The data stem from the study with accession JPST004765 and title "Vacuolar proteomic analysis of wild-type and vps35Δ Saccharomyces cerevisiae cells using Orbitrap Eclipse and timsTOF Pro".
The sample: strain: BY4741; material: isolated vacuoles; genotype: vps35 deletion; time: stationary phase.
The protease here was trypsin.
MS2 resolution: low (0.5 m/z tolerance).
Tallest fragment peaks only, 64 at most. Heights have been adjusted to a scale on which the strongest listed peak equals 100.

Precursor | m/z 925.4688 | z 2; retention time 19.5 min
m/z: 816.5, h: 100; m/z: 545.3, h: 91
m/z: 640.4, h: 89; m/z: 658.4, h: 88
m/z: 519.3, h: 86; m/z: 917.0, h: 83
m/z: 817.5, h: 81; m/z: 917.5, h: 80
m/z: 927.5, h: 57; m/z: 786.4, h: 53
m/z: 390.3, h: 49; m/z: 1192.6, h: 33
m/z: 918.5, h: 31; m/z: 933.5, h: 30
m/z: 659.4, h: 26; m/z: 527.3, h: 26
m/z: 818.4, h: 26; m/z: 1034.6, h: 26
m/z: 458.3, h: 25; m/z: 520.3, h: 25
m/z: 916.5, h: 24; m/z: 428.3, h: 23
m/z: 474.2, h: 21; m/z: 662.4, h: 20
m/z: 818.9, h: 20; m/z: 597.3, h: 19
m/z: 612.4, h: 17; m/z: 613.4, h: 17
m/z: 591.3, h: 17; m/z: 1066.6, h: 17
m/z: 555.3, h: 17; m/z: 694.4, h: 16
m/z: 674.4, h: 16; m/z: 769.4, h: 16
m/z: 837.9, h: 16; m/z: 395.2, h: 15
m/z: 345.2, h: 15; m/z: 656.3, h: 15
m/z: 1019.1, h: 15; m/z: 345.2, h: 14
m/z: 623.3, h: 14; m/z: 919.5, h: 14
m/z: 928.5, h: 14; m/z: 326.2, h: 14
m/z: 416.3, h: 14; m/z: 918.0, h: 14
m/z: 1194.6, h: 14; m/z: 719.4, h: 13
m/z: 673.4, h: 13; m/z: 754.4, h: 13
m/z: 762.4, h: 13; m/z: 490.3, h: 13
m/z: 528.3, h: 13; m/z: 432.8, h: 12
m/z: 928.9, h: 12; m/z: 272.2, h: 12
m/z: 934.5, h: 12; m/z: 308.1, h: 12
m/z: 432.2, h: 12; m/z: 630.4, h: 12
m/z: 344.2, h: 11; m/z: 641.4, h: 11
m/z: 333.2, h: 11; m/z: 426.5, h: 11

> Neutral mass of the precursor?
The m/z less the proton mass (1.00728), all multiplied by 2, is 1848.923 Da.

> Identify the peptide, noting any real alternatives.
ITENSIQFTPTVEWGK
Conf.: 99%

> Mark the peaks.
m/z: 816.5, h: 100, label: y7; m/z: 545.3, h: 91, label: b5
m/z: 640.4, h: 89, label: b6-H2O; m/z: 658.4, h: 88, label: b6
m/z: 519.3, h: 86, label: y4; m/z: 917.0, h: 83, label: ?
m/z: 817.5, h: 81, label: ?; m/z: 917.5, h: 80, label: y8
m/z: 927.5, h: 57, label: ?; m/z: 786.4, h: 53, label: b7
m/z: 390.3, h: 49, label: y3; m/z: 1192.6, h: 33, label: y10
m/z: 918.5, h: 31, label: ?; m/z: 933.5, h: 30, label: b8
m/z: 659.4, h: 26, label: b6 isotope; m/z: 527.3, h: 26, label: b5-H2O
m/z: 818.4, h: 26, label: ?; m/z: 1034.6, h: 26, label: b9
m/z: 458.3, h: 25, label: b4; m/z: 520.3, h: 25, label: y4 isotope
m/z: 916.5, h: 24, label: ?; m/z: 428.3, h: 23, label: ?
m/z: 474.2, h: 21, label: ?; m/z: 662.4, h: 20, label: ?
m/z: 818.9, h: 20, label: ?; m/z: 597.3, h: 19, label: ?
m/z: 612.4, h: 17, label: ?; m/z: 613.4, h: 17, label: ?
m/z: 591.3, h: 17, label: ?; m/z: 1066.6, h: 17, label: ?
m/z: 555.3, h: 17, label: ?; m/z: 694.4, h: 16, label: ?
m/z: 674.4, h: 16, label: ?; m/z: 769.4, h: 16, label: b7-NH3
m/z: 837.9, h: 16, label: ?; m/z: 395.2, h: 15, label: ?
m/z: 345.2, h: 15, label: ?; m/z: 656.3, h: 15, label: ?
m/z: 1019.1, h: 15, label: ?; m/z: 345.2, h: 14, label: ?
m/z: 623.3, h: 14, label: ?; m/z: 919.5, h: 14, label: ?
m/z: 928.5, h: 14, label: ?; m/z: 326.2, h: 14, label: b3-H2O
m/z: 416.3, h: 14, label: ?; m/z: 918.0, h: 14, label: ?
m/z: 1194.6, h: 14, label: ?; m/z: 719.4, h: 13, label: y6
m/z: 673.4, h: 13, label: ?; m/z: 754.4, h: 13, label: ?
m/z: 762.4, h: 13, label: ?; m/z: 490.3, h: 13, label: ?
m/z: 528.3, h: 13, label: ?; m/z: 432.8, h: 12, label: ?
m/z: 928.9, h: 12, label: ?; m/z: 272.2, h: 12, label: ?
m/z: 934.5, h: 12, label: b8 isotope; m/z: 308.1, h: 12, label: ?
m/z: 432.2, h: 12, label: ?; m/z: 630.4, h: 12, label: a6
m/z: 344.2, h: 11, label: b3; m/z: 641.4, h: 11, label: ?
m/z: 333.2, h: 11, label: ?; m/z: 426.5, h: 11, label: ?